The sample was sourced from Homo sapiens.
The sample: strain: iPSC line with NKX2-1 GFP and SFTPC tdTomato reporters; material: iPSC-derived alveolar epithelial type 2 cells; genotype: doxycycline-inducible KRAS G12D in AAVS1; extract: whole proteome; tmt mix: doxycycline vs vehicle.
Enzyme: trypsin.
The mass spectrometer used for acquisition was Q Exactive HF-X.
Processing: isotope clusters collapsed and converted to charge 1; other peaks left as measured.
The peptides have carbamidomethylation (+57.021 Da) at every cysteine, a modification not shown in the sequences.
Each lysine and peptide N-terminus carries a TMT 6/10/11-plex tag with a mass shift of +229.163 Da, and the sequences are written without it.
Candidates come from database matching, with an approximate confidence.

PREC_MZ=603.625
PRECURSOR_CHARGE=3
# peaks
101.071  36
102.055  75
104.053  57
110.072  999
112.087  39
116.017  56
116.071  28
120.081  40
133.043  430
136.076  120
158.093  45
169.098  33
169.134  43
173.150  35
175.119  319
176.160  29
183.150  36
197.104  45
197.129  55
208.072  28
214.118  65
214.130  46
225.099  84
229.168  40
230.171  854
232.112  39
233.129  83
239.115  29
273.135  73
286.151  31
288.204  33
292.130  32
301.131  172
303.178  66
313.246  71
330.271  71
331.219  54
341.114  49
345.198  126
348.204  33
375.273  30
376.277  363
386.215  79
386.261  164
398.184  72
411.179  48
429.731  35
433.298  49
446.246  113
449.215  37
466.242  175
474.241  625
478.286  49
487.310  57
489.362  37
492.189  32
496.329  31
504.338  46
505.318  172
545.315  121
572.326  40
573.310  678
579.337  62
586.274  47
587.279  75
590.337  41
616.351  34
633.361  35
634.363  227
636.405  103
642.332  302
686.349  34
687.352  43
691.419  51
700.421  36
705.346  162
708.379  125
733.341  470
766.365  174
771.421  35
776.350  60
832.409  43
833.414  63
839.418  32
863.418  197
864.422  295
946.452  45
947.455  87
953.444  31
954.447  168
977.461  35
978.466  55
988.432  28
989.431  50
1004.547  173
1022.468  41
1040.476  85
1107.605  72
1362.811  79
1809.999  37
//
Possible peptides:
#1 DEVCVNPYHYQR [99%]
Modifications: only the fixed ones; Molecular formula: C76[13C]4H118N21[15N]O24S; Theoretical neutral mass: 1807.8515 Da; Bond coverage: 10 of 11; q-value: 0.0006; Stretches of unproven order: Y8-H9
Interpreted peaks: {"110.072": "imm. H", "230.171": "cleaved tag", "573.310": "b3", "474.241": "b2", "733.341": "b4", "133.043": "imm. C(cam)", "175.119": "y1", "863.418": "y6", "466.242": "y3", "766.365": "y5", "705.346": "a4", "345.198": "b1", "545.315": "a3", "136.076": "imm. Y", "446.246": "a2", "102.055": "imm. E", "398.184": "internal PYH", "303.178": "y2", "586.274": "y4-NH3", "158.093": "y1-NH3", "946.452": "b6", "832.409": "b5", "112.087": "imm. R-NH3", "449.215": "y3-NH3", "101.071": "imm. Q", "977.461": "y7", "286.151": "y2-NH3"}